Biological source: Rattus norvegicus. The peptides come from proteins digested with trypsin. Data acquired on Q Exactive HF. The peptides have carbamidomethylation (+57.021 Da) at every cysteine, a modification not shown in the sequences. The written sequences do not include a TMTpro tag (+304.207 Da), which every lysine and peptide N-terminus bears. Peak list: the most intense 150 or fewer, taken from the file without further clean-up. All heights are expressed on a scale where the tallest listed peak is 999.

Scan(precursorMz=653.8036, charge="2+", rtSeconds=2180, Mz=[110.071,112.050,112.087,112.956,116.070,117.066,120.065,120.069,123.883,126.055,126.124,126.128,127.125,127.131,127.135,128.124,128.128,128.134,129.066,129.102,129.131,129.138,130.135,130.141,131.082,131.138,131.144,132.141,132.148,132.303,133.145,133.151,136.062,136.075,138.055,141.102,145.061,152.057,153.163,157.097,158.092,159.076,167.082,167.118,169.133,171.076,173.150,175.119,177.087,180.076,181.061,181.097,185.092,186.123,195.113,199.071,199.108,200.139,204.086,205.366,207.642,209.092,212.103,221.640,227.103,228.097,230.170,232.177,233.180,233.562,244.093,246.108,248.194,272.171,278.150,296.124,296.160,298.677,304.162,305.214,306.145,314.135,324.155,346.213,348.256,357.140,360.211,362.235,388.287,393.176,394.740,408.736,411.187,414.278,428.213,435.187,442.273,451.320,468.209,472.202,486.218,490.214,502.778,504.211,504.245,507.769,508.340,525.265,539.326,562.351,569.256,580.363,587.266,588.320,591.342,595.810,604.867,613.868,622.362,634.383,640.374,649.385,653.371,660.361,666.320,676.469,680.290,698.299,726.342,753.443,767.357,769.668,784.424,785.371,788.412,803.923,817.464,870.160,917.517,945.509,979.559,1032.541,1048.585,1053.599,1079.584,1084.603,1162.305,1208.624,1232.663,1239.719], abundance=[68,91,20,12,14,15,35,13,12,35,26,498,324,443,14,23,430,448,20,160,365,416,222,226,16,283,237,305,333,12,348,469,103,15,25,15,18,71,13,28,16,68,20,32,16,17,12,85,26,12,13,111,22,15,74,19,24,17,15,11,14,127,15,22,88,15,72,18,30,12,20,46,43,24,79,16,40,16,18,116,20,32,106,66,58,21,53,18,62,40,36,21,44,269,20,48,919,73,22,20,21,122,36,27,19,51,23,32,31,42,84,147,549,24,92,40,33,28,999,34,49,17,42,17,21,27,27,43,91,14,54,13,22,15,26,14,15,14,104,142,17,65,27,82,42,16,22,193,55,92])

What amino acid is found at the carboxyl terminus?
The residue is threonine (T).

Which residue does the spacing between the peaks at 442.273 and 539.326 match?
gap=97.053; residue=proline (P); residue mass=97.053

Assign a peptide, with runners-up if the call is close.
- HPT(ph)PPESGT [0.99]

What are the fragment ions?
622.362 = b3-H3PO4; 442.273 = b1; 587.266 = y6; 126.128 = reporter; 133.151 = reporter; 128.134 = reporter; 127.131 = reporter; 128.128 = reporter; 129.138 = reporter; 129.131 = reporter; 133.145 = reporter; 132.148 = reporter; 127.125 = reporter; 132.141 = reporter; 131.138 = reporter; 414.278 = a1; 131.144 = reporter; 130.141 = reporter; 130.135 = reporter; 945.509 = b6-H3PO4; 209.092 = internal PE-H2O; 490.214 = y5; 305.214 = intact tag; 324.155 = internal PPE; 227.103 = internal PE; 569.256 = y6-H2O; 195.113 = internal PP; 159.076 = y2-H2O; 110.071 = immonium H; 1032.541 = b7-H3PO4; 767.357 = y8-H3PO4; 360.211 = b4-H3PO4++; 246.108 = y3-H2O; 411.187 = internal PPES; 120.065 = y1; 167.118 = internal PP-CO; 314.135 = internal PES; 539.326 = b2; 177.087 = y2; 126.124 = reporter; 199.108 = internal PE-CO; 128.124 = reporter; 468.209 = internal PPESG; 408.736 = b5-H3PO4++; 472.202 = y5-H2O; 306.145 = internal PPE-H2O; 145.061 = internal SG; 296.124 = internal PES-H2O; 117.066 = internal SG-CO; 127.135 = reporter

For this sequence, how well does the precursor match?
Taking 653.8036 as the calculated m/z, the error equals 0.0 ppm.

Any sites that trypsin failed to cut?
Zero.

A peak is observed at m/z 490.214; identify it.
Ion: y5. m/z: 490.214. Corresponds to the last 5 residues (PESGT), charge 1+.